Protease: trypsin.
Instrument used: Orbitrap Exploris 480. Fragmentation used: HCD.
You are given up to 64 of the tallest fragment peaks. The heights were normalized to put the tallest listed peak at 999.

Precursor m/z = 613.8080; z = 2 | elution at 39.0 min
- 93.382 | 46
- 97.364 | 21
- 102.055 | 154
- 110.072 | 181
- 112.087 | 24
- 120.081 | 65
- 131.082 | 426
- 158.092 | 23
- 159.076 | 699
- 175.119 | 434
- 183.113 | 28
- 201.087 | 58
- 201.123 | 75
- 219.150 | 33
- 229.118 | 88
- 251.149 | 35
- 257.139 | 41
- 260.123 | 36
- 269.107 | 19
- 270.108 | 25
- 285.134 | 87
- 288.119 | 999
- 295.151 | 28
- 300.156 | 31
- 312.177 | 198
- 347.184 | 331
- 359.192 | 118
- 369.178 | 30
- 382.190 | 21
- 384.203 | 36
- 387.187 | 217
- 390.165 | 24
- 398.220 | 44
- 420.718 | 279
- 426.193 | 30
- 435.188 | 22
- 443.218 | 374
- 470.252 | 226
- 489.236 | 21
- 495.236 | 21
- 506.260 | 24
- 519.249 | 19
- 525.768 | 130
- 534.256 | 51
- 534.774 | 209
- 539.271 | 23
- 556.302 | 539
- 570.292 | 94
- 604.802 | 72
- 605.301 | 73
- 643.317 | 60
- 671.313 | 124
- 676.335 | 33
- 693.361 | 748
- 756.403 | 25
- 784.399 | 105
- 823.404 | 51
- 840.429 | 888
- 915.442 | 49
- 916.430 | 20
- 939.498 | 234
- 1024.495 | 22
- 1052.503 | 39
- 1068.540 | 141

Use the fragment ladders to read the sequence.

The neutral mass calculated from the precursor m/z 613.8080 and charge 2+ is 1225.601 Da.

y series, reading in from the C-terminus, initial value water plus a proton (19.018):
y1 175.119: +156.101 = R
y2 312.177: +137.058 = H
y3 443.218: +131.041 = M
y4 556.302: +113.084 = L/I
y5 693.361: +137.059 = H
y6 840.429: +147.068 = F
y7 939.498: +99.069 = V
y8 1068.540: +129.042 = E
The last y ion falls 158.07 short of MH+, which corresponds to a gap consistent with A + S, or G + T

b series | from N-terminus | start H+ (1.007):
b2 159.076: +158.069 = a gap consistent with A + S, or G + T
b3 288.119: +129.043 = E
b4 387.187: +99.068 = V
b5 534.256: +147.069 = F
b6 671.313: +137.057 = H
b7 784.399: +113.086 = L/I
b8 915.442: +131.043 = M
b9 1052.503: +137.061 = H
Interval from the last b ion to the full peptide (MH+ less H2O): 156.10 = R

From these steps alone: (158.069 Da)EVFHLMHR. Read L as L or I.

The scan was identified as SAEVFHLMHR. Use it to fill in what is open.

158.069 = SA (calculated 158.069)
The whole peptide comes to 1225.603 Da, against 1225.601 measured.

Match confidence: 99%
Fragment assignments:
- immonium E, 102.06
- immonium H, 110.07
- immonium R-NH3, 112.09
- immonium F, 120.08
- a2, 131.08
- y1-NH3, 158.09
- b2, 159.08
- y1, 175.12
- internal-AE, 201.09
- internal-EV-CO, 201.12
- internal-EV, 229.12
- internal-HL, 251.15
- internal-FH-CO, 257.14
- a3, 260.12
- internal-MH, 269.11
- b3-H2O, 270.11
- internal-FH, 285.13
- b3, 288.12
- y2-NH3, 295.15
- internal-AEV, 300.16
- y2, 312.18
- y5^2+, 347.18
- a4, 359.19
- b4-H2O, 369.18
- internal-HLM, 382.19
- internal-VFH, 384.20
- b4, 387.19
- internal-FHL, 398.22
- y6^2+, 420.72
- y3-NH3, 426.19
- y3, 443.22
- y7^2+, 470.25
- a5, 506.26
- internal-HLMH, 519.25
- y8-H2O^2+, 525.77
- b5, 534.26
- y8^2+, 534.77
- y4-NH3, 539.27
- y4, 556.30
- y9^2+, 570.29
- parent-H2O^2+, 604.80
- parent-H2O^2+ isotope, 605.30
- a6, 643.32
- b6, 671.31
- y5-NH3, 676.34
- y5, 693.36
- a7, 756.40
- b7, 784.40
- y6-NH3, 823.40
- y6, 840.43
- b8, 915.44
- y7, 939.50
- b9, 1052.50
- y8, 1068.54